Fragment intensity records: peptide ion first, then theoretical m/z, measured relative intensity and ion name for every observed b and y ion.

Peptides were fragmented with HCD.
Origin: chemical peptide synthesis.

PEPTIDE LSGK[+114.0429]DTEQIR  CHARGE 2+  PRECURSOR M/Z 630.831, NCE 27
mz: 175.119 | i: 19 | ion: y1 / mz: 201.123 | i: 12 | ion: b2 / mz: 258.145 | i: 2 | ion: b3 / mz: 288.203 | i: 10 | ion: y2 / mz: 416.262 | i: 18 | ion: y3 /
mz: 500.283 | i: 19 | ion: b4 / mz: 502.262 | i: 33 | ion: y7++ / mz: 530.773 | i: 98 | ion: y8++ / mz: 545.304 | i: 15 | ion: y4 / mz: 574.289 | i: 100 | ion: y9++ /
mz: 615.310 | i: 13 | ion: b5 / mz: 646.352 | i: 34 | ion: y5 / mz: 716.357 | i: 3 | ion: b6 / mz: 761.379 | i: 90 | ion: y6 / mz: 845.400 | i: 5 | ion: b7 /
mz: 973.458 | i: 6 | ion: b8 / mz: 1003.517 | i: 10 | ion: y7 / mz: 1060.538 | i: 38 | ion: y8 / mz: 1086.543 | i: 7 | ion: b9 / mz: 1147.570 | i: 18 | ion: y9

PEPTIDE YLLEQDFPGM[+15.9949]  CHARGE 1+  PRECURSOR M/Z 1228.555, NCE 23
mz: 277.155 | i: 1 | ion: b2 / mz: 320.127 | i: 37 | ion: y3 / mz: 467.196 | i: 25 | ion: y4 / mz: 519.281 | i: 3 | ion: b4 / mz: 582.223 | i: 6 | ion: y5 /
mz: 647.340 | i: 8 | ion: b5 / mz: 710.281 | i: 12 | ion: y6 / mz: 762.367 | i: 17 | ion: b6 / mz: 839.324 | i: 8 | ion: y7 / mz: 909.435 | i: 100 | ion: b7 /
mz: 952.408 | i: 8 | ion: y8 / mz: 1006.488 | i: 5 | ion: b8 / mz: 1063.510 | i: 9 | ion: b9

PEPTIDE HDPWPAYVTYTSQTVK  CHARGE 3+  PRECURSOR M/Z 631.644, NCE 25
mz: 147.113 | i: 6 | ion: y1 / mz: 253.093 | i: 7 | ion: b2 / mz: 317.143 | i: 20 | ion: b5++ / mz: 352.661 | i: 8 | ion: b6++ / mz: 413.719 | i: 5 | ion: y7++ /
mz: 434.193 | i: 43 | ion: b7++ / mz: 464.243 | i: 6 | ion: y8++ / mz: 483.727 | i: 14 | ion: b8++ / mz: 534.251 | i: 25 | ion: b9++ / mz: 536.225 | i: 16 | ion: b4 /
mz: 562.320 | i: 31 | ion: y5 / mz: 663.367 | i: 63 | ion: y6 / mz: 704.315 | i: 77 | ion: b6 / mz: 826.430 | i: 67 | ion: y7 / mz: 867.378 | i: 73 | ion: b7 /
mz: 927.478 | i: 100 | ion: y8 / mz: 966.447 | i: 23 | ion: b8 / mz: 1026.547 | i: 28 | ion: y9 / mz: 1067.495 | i: 8 | ion: b9 / mz: 1189.610 | i: 17 | ion: y10

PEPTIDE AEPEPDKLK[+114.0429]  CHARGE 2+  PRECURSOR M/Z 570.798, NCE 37
mz: 201.087 | i: 13 | ion: b2 / mz: 261.156 | i: 9 | ion: y1 / mz: 357.711 | i: 13 | ion: y5++ / mz: 374.240 | i: 12 | ion: y2 / mz: 470.759 | i: 3 | ion: y7++ /
mz: 502.335 | i: 14 | ion: y3 / mz: 617.362 | i: 6 | ion: y4 / mz: 714.414 | i: 100 | ion: y5 / mz: 843.457 | i: 6 | ion: y6 / mz: 940.510 | i: 8 | ion: y7

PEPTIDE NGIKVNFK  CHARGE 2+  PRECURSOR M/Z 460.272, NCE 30
mz: 147.113 | i: 79 | ion: y1 / mz: 172.072 | i: 51 | ion: b2 / mz: 285.156 | i: 38 | ion: b3 / mz: 294.181 | i: 27 | ion: y2 / mz: 318.197 | i: 15 | ion: y5++ /
mz: 403.250 | i: 88 | ion: y7++ / mz: 408.224 | i: 43 | ion: y3 / mz: 507.293 | i: 67 | ion: y4 / mz: 512.319 | i: 11 | ion: b5 / mz: 626.362 | i: 24 | ion: b6 /
mz: 635.388 | i: 100 | ion: y5 / mz: 748.472 | i: 21 | ion: y6 / mz: 773.430 | i: 15 | ion: b7 / mz: 805.493 | i: 54 | ion: y7

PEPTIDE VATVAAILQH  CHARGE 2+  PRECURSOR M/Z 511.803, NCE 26
mz: 156.077 | i: 15 | ion: y1 / mz: 171.113 | i: 28 | ion: b2 / mz: 272.160 | i: 27 | ion: b3 / mz: 284.135 | i: 8 | ion: y2 / mz: 371.229 | i: 6 | ion: b4 /
mz: 376.227 | i: 3 | ion: y7++ / mz: 397.219 | i: 16 | ion: y3 / mz: 426.751 | i: 10 | ion: y8++ / mz: 442.266 | i: 6 | ion: b5 / mz: 462.269 | i: 4 | ion: y9++ /
mz: 510.303 | i: 17 | ion: y4 / mz: 513.303 | i: 4 | ion: b6 / mz: 581.341 | i: 40 | ion: y5 / mz: 626.387 | i: 1 | ion: b7 / mz: 652.378 | i: 100 | ion: y6 /
mz: 751.446 | i: 27 | ion: y7 / mz: 852.494 | i: 42 | ion: y8 / mz: 923.531 | i: 12 | ion: y9

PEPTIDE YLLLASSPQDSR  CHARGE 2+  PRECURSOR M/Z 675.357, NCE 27
mz: 175.119 | i: 1 | ion: y1 / mz: 262.151 | i: 12 | ion: y2 / mz: 277.155 | i: 77 | ion: b2 / mz: 377.178 | i: 1 | ion: y3 / mz: 390.239 | i: 53 | ion: b3 /
mz: 480.741 | i: 2 | ion: y9++ / mz: 503.323 | i: 8 | ion: b4 / mz: 537.283 | i: 6 | ion: y10++ / mz: 574.360 | i: 6 | ion: b5 / mz: 602.289 | i: 30 | ion: y5 /
mz: 661.392 | i: 2 | ion: b6 / mz: 689.321 | i: 26 | ion: y6 / mz: 776.353 | i: 73 | ion: y7 / mz: 847.390 | i: 100 | ion: y8 / mz: 960.474 | i: 54 | ion: y9 /
mz: 1073.559 | i: 33 | ion: y10

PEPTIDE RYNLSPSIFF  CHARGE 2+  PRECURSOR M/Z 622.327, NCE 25
mz: 166.086 | i: 13 | ion: y1 / mz: 313.155 | i: 51 | ion: y2 / mz: 409.711 | i: 3 | ion: b7++ / mz: 466.253 | i: 3 | ion: b8++ / mz: 539.788 | i: 5 | ion: b9++ /
mz: 547.299 | i: 5 | ion: b4 / mz: 610.324 | i: 8 | ion: y5 / mz: 634.331 | i: 17 | ion: b5 / mz: 697.356 | i: 2 | ion: y6 / mz: 818.416 | i: 17 | ion: b7 /
mz: 931.500 | i: 100 | ion: b8 / mz: 1078.568 | i: 16 | ion: b9

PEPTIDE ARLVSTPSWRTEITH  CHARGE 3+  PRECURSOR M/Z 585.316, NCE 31
mz: 156.077 | i: 100 | ion: y1 / mz: 257.124 | i: 14 | ion: y2 / mz: 563.786 | i: 5 | ion: y9++ / mz: 577.825 | i: 5 | ion: b10++ / mz: 628.378 | i: 10 | ion: b6 /
mz: 692.870 | i: 43 | ion: b12++ / mz: 749.412 | i: 33 | ion: b13++ / mz: 763.902 | i: 5 | ion: y13++ / mz: 799.936 | i: 81 | ion: b14++